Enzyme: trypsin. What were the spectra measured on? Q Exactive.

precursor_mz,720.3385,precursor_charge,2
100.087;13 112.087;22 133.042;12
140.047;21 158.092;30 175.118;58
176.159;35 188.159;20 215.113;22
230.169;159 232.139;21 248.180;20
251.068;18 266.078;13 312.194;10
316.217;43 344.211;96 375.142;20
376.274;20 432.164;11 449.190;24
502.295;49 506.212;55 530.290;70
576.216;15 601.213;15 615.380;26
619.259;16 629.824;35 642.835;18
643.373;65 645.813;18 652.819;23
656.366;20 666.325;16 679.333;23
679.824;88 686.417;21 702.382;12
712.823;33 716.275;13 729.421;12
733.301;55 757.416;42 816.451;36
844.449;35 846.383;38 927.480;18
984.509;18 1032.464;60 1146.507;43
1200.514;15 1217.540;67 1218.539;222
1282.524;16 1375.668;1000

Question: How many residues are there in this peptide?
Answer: It contains 10 residues.

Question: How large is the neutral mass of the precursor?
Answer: Neutral mass: 1438.662 Da; formula: (m/z − 1.00728) × 2.

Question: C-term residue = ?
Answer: Arginine, symbol R.

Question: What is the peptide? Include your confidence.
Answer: {"(+229.16)-NWINSM(+15.99)GC(+57.02)GR": "secure, 99%"}

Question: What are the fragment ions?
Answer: 230.17 is tag ion; 344.21 is b1; 530.29 is b2; 643.37 is b3; 1032.46 is y9-CH4SO; 175.12 is y1; 733.30 is y7-CH4SO; 502.30 is a2; 316.22 is a1; 757.42 is b4; 846.38 is y8-CH4SO; 816.45 is a5; 844.45 is b5; 158.09 is y1-NH3; 615.38 is a3; 449.19 is y4; 215.11 is y2-NH3; 112.09 is imm. R-NH3; 232.14 is y2; 375.14 is y3-NH3; 984.51 is b7-CH4SO; 927.48 is b6-CH4SO; 619.26 is y6-CH4SO; 729.42 is a4; 133.04 is imm. C(cam); 432.16 is y4-NH3

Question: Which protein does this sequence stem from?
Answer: Uncharacterized protein (NEMVEDRAFT_v1g167354, A7S7E1), residues 415 to 424.